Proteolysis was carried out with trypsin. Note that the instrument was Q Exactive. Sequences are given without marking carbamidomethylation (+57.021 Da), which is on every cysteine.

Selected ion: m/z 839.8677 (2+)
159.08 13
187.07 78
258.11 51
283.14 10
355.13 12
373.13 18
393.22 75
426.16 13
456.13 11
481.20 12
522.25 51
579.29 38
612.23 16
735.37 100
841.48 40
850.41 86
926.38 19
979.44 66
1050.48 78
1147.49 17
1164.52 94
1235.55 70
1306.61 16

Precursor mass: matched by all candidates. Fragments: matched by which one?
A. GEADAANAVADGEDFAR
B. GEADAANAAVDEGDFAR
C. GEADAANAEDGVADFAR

It's C: GEADAANAEDGVADFAR. Compare the matched b and y ions: 9 for A, 9 for B and 12 for C.

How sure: 0.99
Ions assigned: y7 = 735.37, y11 = 1164.52, y8 = 850.41, y10 = 1050.48, b2 = 187.07, y3 = 393.22, y12 = 1235.55, y9 = 979.44, b3 = 258.11, y5 = 579.29, b4 = 373.13, y11-NH3 = 1147.49, y13 = 1306.61, a2 = 159.08, b5-H2O = 426.16, b4-H2O = 355.13